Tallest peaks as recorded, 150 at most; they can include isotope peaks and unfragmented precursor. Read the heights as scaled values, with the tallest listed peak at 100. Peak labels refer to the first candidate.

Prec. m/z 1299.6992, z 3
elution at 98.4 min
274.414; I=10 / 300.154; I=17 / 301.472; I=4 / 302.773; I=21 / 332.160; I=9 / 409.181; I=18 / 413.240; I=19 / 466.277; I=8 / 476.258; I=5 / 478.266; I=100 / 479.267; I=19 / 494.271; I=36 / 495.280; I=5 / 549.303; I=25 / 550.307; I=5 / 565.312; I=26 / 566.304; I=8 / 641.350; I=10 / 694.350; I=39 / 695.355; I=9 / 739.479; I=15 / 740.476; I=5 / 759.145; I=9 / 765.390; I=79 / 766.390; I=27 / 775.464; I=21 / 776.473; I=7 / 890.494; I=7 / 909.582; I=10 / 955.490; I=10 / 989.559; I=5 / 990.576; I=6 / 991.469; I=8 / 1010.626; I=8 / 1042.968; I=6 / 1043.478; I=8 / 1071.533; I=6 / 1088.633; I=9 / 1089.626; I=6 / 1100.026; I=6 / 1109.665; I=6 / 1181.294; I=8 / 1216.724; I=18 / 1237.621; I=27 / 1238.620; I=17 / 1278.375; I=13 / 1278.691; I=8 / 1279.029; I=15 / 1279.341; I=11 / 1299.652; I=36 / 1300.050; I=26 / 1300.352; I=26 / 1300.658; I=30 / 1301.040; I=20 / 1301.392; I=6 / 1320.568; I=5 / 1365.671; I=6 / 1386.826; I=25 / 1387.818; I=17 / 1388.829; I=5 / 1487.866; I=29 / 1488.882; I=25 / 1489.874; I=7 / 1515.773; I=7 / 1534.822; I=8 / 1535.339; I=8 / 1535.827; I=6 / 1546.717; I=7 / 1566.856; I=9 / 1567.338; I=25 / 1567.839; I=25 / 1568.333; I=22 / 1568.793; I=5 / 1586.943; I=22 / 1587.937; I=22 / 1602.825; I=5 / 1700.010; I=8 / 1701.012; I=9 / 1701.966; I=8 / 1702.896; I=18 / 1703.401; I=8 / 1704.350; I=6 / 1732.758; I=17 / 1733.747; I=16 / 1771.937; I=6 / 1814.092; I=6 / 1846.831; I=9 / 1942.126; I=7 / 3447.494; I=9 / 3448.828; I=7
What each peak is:
* 478.266 = y4
* 549.303 = y5
* 775.464 = y7
* 890.494 = y8
* 989.559 = y9
* 1088.633 = y10
* 1216.724 = y11
* 1386.826 = y13
* 1487.866 = y14
* 1586.943 = y15
* 1700.010 = y16
* 1942.126 = y18
* 1566.856 = y28(2+)
* 494.271 = b5
* 565.312 = b6
* 694.350 = b7
* 765.390 = b8
* 991.469 = b10
* 1237.621 = b12
* 1365.671 = b13
* 1042.968 = b19(2+)
* 476.258 = b5-H2O
* 466.277 = a5
* 332.160 = internal APY
* 409.181 = internal HAEA
* 413.240 = internal DLLA
* 479.267 = y4+i
* 550.307 = y5+i
* 695.355 = b7+i
* 766.390 = b8+i
* 776.473 = y7+i
* 1043.478 = b19(2+)+i
* 1238.620 = b12+i
* 1387.818 = y13+i
* 1388.829 = y13+2i
* 1488.882 = y14+i
* 1489.874 = y14+2i
* 1587.937 = y15+i
* 1701.012 = y16+i
Match: TAAIHAEAPEFVQM[+15.9949]SVEQEILVTGIKVVDLLAPYAK [99%]
PTMs: oxidation on M14
Molecular formula: C177H286N42O54S
Calculated monoisotopic mass: 3896.0645 Da
Bond coverage: 20 of 35
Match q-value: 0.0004
Stretches of unproven order: T1-H5, P9-E10, F11-V12, M14-Q18, G24-I25, P33-K36

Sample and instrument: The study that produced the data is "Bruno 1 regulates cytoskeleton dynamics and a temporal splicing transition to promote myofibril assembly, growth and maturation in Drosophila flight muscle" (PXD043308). The sample derives from Drosophila melanogaster. Sample details: material: flight muscle. The peptides come from proteins digested with trypsin. Spectra were acquired by HCD fragmentation; the instrument was Q Exactive HF.